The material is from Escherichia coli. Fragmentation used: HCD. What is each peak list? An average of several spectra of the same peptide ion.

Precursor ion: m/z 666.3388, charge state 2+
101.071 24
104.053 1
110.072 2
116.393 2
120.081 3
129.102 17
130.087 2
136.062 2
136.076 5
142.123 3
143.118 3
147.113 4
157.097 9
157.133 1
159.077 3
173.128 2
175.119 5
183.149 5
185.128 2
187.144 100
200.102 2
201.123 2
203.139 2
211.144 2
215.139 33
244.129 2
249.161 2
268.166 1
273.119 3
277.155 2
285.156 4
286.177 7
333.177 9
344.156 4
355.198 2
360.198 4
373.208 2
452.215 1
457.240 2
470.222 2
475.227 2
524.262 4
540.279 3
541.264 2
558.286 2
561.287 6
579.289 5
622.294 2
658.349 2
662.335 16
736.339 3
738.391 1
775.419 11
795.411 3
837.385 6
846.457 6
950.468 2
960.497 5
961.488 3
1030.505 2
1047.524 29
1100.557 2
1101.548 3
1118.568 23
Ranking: {"GVQPITNFDANR": "high"}
PTMs: none | Monoisotopic mass: 1330.6630 Da | Intensity explained: 28% | Bonds covered: 9 of 11
Peak labels:
y9: 1047.52
Q immonium: 101.07
a2: 129.10
b2: 157.10
y7: 837.39
y1: 175.12
y10-H2O^2+: 579.29
b3: 285.16
y3: 360.20
y9^2+: 524.26
y6: 736.34
F immonium: 120.08
y9-NH3: 1030.51
y5: 622.29
y4: 475.23
y8: 950.47